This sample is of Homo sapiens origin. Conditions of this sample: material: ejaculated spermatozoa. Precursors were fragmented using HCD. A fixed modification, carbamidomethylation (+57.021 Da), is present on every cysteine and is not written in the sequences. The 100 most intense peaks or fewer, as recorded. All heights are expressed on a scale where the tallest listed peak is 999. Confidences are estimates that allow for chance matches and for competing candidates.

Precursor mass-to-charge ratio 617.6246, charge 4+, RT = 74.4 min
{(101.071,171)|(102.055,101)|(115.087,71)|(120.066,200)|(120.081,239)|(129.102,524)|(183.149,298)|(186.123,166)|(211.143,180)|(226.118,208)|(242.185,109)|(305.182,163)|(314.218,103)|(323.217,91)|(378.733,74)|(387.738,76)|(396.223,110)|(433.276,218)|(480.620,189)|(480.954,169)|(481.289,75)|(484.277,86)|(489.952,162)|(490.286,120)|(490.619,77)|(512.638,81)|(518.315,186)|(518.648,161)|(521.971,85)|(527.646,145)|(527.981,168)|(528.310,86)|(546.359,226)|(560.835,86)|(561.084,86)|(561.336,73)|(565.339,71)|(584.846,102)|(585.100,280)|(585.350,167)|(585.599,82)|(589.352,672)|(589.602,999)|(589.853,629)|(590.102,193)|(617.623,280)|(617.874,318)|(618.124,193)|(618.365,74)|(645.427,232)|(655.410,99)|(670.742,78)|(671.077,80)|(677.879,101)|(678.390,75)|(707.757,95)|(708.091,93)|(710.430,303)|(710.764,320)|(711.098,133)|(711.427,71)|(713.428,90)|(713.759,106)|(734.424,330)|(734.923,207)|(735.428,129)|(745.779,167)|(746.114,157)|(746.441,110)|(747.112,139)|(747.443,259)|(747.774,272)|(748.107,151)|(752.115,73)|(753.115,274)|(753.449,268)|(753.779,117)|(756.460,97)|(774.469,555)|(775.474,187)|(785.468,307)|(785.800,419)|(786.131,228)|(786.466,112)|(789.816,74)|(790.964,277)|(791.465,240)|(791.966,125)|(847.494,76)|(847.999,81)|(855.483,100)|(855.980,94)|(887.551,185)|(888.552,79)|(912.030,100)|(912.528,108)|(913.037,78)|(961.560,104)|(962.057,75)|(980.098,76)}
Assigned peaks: 120.066 = y1 +T | 305.182 = y3 +GK | 433.276 = y4 +K | 546.359 = y5 +L | 645.427 = y6 +V | 323.217 = y6^2+ | 774.469 = y7 +E | 387.738 = y7^2+ | 887.551 = y8 +I | 980.098 = y17^2+ | 710.430 = y19^3+ +GL | 753.115 = y20^3+ +Q | 785.468 = y21^3+ +P | 589.352 = y21^4+ | 211.143 = b2 +LP | 396.223 = b4 +QG | 734.424 = b13^2+ | 489.952 = b13^3+ | 790.964 = b14^2+ +L | 527.646 = b14^3+ | 565.339 = b15^3+ +I | 912.030 = b16^2+ +E | 961.560 = b17^2+ +V | 102.055 = y1-H2O | 756.460 = y7-H2O | 378.733 = y7-H2O^2+ | 183.149 = a2 | 617.623 = precursor^4+ | 186.123 = int KG | 226.118 = int PQ | 242.185 = int LK | 314.218 = int KGK | 484.277 = int QLIE | 101.071 = imm Q | 120.081 = imm F | 490.286 = b13^3+ isotope | 490.619 = b13^3+ 2nd isotope | 527.981 = b14^3+ isotope | 528.310 = b14^3+ 2nd isotope | 589.602 = y21^4+ isotope | 589.853 = y21^4+ 2nd isotope | 590.102 = y21^4+ 3rd isotope | 617.874 = precursor^4+ isotope | 618.124 = precursor^4+ 2nd isotope | 710.764 = y19^3+ isotope | 711.098 = y19^3+ 2nd isotope | 711.427 = y19^3+ 3rd isotope | 734.923 = b13^2+ isotope | 735.428 = b13^2+ 2nd isotope | 753.449 = y20^3+ isotope | 753.779 = y20^3+ 2nd isotope | 775.474 = y7 isotope | 785.800 = y21^3+ isotope | 786.131 = y21^3+ 2nd isotope | 786.466 = y21^3+ 3rd isotope | 791.465 = b14^2+ isotope | 791.966 = b14^2+ 2nd isotope | 888.552 = y8 isotope | 912.528 = b16^2+ isotope | 913.037 = b16^2+ 2nd isotope | 962.057 = b17^2+ isotope
Interpretation: LPQGLSFAKRLQQLIEVLKGKT (0.99)
Modifications: none | Monoisotopic mass: 2466.4686 Da | Precursor mass error: +0.3 ppm | Protein match: Acrosin (ACR, P10323) | Measured neutral mass: 2466.469 Da | Order taken from the database: S6-Q13, G20-K21